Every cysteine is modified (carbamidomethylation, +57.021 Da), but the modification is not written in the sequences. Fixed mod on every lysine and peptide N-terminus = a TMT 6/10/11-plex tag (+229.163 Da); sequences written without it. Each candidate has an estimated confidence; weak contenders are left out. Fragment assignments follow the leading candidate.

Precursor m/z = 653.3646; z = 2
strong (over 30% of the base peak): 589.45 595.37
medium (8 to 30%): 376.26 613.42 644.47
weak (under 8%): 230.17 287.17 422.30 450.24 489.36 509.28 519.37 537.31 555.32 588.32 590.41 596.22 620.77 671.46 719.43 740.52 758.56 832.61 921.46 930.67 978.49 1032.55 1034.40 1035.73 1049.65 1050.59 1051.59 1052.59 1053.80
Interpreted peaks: [(376.26, "y1"), (644.47, "precursor-H2O^2+"), (450.24, "b2"), (671.46, "y4-H3PO4"), (489.36, "y2"), (537.31, "b3"), (719.43, "b5-H3PO4"), (422.30, "a2"), (758.56, "y5-H3PO4"), (832.61, "b6-H3PO4"), (287.17, "b1"), (921.46, "y6-H3PO4"), (509.28, "a3")]
Interpretation: GYSS(+79.97)LLK
Probability: 95%
Modifications: phosphorylation on S4; Elemental formula: C51[13C]8H99N10[15N]2O18P; Monoisotopic mass: 1304.7147 Da; Error: -0.0 ppm; Species: Homo sapiens; Stretches of unproven order: S4-L5

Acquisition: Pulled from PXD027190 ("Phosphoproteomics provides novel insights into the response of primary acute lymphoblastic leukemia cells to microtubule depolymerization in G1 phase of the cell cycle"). Sample organism: Homo sapiens. The proteins were cleaved with trypsin. Note that the instrument was Orbitrap Fusion Lumos. Low-resolution MS/MS; allow 0.5 m/z on fragment masses.